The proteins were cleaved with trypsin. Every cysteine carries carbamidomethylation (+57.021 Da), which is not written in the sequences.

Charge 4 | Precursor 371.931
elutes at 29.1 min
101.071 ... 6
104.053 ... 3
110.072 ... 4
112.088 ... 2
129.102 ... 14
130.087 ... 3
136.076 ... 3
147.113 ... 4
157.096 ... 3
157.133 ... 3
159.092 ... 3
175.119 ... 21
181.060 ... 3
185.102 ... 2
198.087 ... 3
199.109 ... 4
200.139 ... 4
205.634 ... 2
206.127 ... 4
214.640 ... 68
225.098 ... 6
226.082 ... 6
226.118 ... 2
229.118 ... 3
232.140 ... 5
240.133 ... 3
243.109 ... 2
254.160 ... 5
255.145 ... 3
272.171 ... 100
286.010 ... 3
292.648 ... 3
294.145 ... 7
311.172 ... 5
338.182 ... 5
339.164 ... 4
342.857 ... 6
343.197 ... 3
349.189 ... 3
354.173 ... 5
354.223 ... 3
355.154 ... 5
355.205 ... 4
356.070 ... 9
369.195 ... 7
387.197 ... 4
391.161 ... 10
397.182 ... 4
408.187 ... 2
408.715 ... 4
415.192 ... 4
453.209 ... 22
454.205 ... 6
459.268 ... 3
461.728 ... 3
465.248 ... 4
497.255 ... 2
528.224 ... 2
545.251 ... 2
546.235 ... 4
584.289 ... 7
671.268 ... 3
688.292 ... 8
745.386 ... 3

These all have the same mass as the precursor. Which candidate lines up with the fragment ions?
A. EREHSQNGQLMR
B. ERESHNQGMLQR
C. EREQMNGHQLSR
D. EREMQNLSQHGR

D
Counting the matched b and y ions gives 2 for A, 2 for B, 3 for C and 10 for D.

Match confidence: 0.99
Annotated peaks:
  101.07 imm(Q)
  104.05 imm(M)
  110.07 imm(H)
  112.09 imm(R-NH3)
  175.12 y1
  185.10 y3++
  232.14 y2
  292.65 y5++
  349.19 y6++
  369.20 y3
  387.20 a3
  397.18 b3-H2O
  415.19 b3
  461.73 y8-NH3++
  497.26 y4
  528.22 b4-H2O
  546.24 b4
  584.29 y5